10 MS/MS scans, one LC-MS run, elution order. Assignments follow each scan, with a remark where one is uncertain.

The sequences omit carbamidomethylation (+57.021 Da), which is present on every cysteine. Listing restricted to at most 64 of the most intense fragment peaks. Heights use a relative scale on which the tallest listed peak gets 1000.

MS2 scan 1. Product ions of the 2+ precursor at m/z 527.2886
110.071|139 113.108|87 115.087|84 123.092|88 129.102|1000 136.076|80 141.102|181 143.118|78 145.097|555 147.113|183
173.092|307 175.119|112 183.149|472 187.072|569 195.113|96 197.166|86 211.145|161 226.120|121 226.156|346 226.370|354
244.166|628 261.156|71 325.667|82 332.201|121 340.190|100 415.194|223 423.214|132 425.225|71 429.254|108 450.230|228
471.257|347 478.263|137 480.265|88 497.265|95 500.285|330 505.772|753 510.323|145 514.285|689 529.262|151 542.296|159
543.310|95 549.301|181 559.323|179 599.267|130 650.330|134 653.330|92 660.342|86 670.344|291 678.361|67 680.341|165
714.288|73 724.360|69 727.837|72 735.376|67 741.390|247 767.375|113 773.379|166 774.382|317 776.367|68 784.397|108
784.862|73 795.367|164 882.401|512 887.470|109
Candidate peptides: none found

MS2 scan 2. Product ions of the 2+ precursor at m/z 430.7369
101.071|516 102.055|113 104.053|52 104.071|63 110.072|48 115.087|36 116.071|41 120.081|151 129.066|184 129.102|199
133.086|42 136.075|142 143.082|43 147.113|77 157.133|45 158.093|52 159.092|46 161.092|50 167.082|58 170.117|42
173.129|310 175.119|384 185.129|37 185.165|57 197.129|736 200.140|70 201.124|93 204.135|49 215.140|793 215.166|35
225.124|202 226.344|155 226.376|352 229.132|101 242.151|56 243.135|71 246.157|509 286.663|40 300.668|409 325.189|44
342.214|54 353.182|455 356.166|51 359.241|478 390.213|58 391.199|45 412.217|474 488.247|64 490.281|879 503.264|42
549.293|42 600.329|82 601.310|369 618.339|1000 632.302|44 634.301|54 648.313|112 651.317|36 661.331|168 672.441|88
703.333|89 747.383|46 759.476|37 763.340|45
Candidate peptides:
* EIQMLAR | 90%
Matched intensity: 54%
Peak annotations:
  175.119 y1 +R
  246.157 y2 +A
  359.241 y3 +L
  490.281 y4 +M
  618.339 y5 +Q
  243.135 b2 +EI
  158.093 y1-NH3
  229.132 y2-NH3
  342.214 y3-NH3
  601.310 y5-NH3
  225.124 b2-H2O
  353.182 b3-H2O
  102.055 a1
  215.140 a2
  157.133 internal-LA-CO
  185.129 internal-LA
  242.151 internal-IQ
  101.071 immonium Q
  104.053 immonium M

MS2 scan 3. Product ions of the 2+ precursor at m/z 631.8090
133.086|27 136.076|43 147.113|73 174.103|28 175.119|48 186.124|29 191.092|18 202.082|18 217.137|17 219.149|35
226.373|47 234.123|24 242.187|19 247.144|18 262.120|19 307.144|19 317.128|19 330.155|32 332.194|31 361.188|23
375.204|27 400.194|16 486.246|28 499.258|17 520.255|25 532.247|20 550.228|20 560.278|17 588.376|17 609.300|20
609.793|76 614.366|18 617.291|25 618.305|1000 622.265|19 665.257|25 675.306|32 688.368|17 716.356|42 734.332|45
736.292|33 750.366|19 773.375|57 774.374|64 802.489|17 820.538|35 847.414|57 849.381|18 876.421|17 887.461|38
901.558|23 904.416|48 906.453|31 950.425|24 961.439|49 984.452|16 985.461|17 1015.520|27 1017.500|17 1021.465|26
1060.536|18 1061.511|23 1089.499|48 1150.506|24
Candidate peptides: unidentified

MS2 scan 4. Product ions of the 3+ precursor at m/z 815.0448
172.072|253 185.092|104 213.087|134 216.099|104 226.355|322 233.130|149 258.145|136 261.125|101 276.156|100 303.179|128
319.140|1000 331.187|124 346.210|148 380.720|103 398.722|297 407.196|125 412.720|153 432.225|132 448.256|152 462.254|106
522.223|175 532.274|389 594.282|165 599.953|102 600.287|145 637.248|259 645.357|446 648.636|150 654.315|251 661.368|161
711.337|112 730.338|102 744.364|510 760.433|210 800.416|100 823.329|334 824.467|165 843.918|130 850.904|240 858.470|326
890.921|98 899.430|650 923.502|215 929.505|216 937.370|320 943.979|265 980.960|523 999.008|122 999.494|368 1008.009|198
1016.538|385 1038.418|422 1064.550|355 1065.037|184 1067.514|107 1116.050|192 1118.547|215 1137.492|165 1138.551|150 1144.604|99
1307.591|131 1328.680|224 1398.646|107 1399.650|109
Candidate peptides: no reliable match

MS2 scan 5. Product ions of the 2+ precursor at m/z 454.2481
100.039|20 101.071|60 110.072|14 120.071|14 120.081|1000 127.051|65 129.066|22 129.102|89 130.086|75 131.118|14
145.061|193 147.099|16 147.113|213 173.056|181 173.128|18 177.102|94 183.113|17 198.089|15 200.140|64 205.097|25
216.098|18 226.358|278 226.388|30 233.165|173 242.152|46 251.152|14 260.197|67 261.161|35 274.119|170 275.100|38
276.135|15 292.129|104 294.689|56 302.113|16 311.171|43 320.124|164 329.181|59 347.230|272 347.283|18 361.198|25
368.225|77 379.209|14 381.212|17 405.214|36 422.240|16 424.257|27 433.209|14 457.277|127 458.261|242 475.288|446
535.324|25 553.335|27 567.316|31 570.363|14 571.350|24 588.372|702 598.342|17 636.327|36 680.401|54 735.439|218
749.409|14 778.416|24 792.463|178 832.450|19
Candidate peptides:
* DGLSLQFK | 60%
Peak annotations:
  147.113 y1 +K
  422.240 y3 +QF
  535.324 y4 +L
  735.439 y6 +LS
  368.225 y6++
  792.463 y7 +G
  173.056 b2 +DG
  129.102 y1-H2O
  130.086 y1-NH3
  405.214 y3-NH3
  145.061 a2
  311.171 internal-SLQ-H2O
  329.181 internal-SLQ
  101.071 immonium Q
  120.081 immonium F

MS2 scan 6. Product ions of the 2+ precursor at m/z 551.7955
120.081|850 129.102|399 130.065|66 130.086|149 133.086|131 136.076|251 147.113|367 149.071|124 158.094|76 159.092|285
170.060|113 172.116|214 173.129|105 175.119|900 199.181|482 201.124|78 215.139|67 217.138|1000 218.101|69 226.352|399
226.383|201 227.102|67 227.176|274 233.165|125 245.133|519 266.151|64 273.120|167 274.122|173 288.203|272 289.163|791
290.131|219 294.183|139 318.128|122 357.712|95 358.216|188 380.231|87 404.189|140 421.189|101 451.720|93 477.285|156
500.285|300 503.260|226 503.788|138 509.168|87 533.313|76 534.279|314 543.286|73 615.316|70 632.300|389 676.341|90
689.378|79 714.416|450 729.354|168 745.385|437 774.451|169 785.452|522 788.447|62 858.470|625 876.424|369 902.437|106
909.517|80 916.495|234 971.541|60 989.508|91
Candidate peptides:
* LLFNDPDLR | 90%
Matched intensity: 26%; Source protein: Ribonuclease 3 (DROSHA, Q9NRR4)
Peak annotations:
  175.119 y1 +R
  288.203 y2 +L
  500.285 y4 +PD
  615.316 y5 +D
  729.354 y6 +N
  876.424 y7 +F
  989.508 y8 +L
  227.176 b2 +LL
  158.094 y1-NH3
  199.181 a2
  543.286 precursor-NH3++
  120.081 immonium F

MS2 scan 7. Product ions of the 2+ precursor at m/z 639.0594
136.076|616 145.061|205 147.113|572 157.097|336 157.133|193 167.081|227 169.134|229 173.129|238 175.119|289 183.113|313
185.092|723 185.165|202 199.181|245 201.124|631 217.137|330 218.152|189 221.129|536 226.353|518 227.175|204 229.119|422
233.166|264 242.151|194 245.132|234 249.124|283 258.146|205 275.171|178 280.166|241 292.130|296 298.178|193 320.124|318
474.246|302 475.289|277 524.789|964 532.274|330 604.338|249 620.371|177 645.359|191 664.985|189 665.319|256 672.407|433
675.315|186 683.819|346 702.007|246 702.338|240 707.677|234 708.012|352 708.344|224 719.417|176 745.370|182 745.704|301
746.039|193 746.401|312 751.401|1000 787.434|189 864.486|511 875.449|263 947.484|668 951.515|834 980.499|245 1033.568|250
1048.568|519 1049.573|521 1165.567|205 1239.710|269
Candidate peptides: no reliable match
Seems to contain ions of: LDPSIFESLQK/2 at m/z 638.84, with y1 147.113, b2 229.119, y2 275.171, y4 475.289, y6 751.401, y7 864.486, y8 951.515, y9 1048.568

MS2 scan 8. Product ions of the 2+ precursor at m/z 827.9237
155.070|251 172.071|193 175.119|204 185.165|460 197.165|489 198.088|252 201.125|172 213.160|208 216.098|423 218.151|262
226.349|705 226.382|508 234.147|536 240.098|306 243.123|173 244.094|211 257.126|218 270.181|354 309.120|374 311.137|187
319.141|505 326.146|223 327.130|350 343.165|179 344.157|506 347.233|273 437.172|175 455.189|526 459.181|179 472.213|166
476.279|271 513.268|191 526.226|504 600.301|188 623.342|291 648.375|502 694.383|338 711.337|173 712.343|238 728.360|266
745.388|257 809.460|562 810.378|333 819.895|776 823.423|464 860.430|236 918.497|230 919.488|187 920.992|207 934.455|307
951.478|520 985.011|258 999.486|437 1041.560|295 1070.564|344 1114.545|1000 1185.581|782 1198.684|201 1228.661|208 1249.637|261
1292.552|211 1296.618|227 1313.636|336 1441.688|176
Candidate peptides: none found

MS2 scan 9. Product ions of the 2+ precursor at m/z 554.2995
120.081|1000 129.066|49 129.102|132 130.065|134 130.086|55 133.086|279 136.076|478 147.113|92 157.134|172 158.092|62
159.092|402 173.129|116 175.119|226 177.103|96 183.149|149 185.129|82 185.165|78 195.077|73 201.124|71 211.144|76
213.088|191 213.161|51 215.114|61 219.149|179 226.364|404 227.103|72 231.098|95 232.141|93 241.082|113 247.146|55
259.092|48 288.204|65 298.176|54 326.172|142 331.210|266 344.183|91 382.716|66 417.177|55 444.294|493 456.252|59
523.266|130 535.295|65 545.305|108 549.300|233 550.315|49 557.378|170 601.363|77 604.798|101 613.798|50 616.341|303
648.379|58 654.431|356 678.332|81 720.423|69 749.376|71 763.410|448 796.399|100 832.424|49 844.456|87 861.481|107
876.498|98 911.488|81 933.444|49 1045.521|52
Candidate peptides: unassigned

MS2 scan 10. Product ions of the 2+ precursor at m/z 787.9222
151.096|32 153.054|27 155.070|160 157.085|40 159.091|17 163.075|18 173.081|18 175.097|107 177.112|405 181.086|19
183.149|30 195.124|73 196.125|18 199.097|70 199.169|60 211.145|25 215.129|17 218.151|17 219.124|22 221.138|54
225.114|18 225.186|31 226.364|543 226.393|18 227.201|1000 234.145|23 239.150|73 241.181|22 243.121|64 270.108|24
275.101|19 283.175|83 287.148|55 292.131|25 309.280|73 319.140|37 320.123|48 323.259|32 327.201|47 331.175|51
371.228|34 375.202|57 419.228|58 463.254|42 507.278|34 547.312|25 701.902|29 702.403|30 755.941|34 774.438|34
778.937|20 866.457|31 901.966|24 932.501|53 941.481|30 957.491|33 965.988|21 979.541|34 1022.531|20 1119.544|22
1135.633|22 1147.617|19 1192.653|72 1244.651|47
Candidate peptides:
* GDPLGGVISNYLLEK | 55%
Peak annotations:
  866.457 y7
  979.541 y8 +I
  1135.633 y10 +GV
  1192.653 y11 +G
  701.902 y13++ +PL
  270.108 b3 +GDP
  371.228 y3-H2O
  702.403 y13++ isotope

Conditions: The sample was obtained from Homo sapiens. Pan-14-3-3 antibody immunoprecipitation from 1 mg lysate on protein A/G magnetic beads, on-bead trypsin digestion, C18 desalting; nanoLC C18 50 cm, 68 min gradient, Orbitrap Exploris 480, DDA HCD positive mode. Experimental condition: strain: MCF7; material: cells; extract: pan-14-3-3 immunoprecipitation. For digestion, trypsin was used. Fragmentation by HCD; spectra measured on Orbitrap Exploris 480.